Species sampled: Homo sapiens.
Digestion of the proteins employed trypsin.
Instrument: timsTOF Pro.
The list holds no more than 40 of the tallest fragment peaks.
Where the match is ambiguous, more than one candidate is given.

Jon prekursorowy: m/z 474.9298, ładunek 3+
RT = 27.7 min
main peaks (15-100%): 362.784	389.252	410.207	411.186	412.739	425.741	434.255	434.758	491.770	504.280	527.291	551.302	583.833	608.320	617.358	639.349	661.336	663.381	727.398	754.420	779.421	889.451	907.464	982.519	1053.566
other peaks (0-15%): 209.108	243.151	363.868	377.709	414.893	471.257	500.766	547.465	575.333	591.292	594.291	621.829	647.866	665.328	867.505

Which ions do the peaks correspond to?
y6^2+ 377.709; y3 389.252; y7-NH3^2+ 425.741; y7^2+ 434.255; y7^2+ iso1 434.758; int LDNK 471.257; y8^2+ 491.770; y4 504.280; y9^2+ 527.291; y10^2+ 583.833; y5 617.358; y11-NH3^2+ 639.349; y11^2+ 647.866; y6 754.420; y7 867.505; y8 982.519; y9 1053.566

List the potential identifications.
GAQLADLHLDNKK 99%